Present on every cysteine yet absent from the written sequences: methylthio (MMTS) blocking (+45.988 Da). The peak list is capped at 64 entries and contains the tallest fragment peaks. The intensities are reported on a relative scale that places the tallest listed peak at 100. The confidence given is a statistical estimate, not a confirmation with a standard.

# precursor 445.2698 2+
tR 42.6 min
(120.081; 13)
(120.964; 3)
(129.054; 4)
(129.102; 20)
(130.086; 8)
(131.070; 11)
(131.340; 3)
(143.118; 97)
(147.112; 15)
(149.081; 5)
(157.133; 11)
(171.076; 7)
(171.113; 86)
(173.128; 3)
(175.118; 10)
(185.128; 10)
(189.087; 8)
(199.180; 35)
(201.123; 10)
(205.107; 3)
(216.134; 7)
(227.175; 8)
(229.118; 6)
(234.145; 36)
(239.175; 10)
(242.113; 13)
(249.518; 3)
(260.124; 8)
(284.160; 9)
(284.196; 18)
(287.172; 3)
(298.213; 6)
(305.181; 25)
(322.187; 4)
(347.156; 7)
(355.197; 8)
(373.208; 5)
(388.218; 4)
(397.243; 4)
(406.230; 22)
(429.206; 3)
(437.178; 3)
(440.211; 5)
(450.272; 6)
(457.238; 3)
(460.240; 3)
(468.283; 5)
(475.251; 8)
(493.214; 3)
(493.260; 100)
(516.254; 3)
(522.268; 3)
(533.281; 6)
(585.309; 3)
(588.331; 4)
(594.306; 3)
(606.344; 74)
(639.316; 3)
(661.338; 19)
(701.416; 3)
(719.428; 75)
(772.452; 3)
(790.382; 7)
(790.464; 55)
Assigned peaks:
- 129.102: y1-H2O
- 130.086: y1-NH3
- 143.118: a2
- 147.112: y1
- 157.133: int AL-CO
- 171.076: int ST-H2O
- 171.113: b2
- 173.128: int IS-CO
- 185.128: int AL
- 189.087: int ST
- 199.180: int LI-CO
- 201.123: int IS
- 216.134: y2-H2O
- 227.175: int LI
- 234.145: y2
- 242.113: int STA-H2O
- 260.124: int STA
- 284.196: b3
- 287.172: y3-H2O
- 298.213: int ALI
- 305.181: y3
- 347.156: int STAS
- 373.208: int ISTA
- 388.218: y4-H2O
- 406.230: y4
- 475.251: y5-H2O
- 493.260: y5
- 588.331: y6-H2O
- 606.344: y6
- 701.416: y7-H2O
- 719.428: y7
- 772.452: y8-H2O
- 790.464: y8
Top hit: VALISTASK, probability 0.99
Mods: none
Molecular formula: C39H72N10O13
Calculated monoisotopic mass: 888.5280 Da
Mass error: -3.4 ppm
Share of listed intensity explained: 82%
Protein match: Uncharacterized protein (AXG93_2415s1240, A0A176VWL9)
Location: 142-150
Precursor neutral mass: 888.525 Da

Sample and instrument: Taxon: Marchantia polymorpha. Digestion: trypsin. Spectra were recorded on Orbitrap Exploris 480 using HCD fragmentation.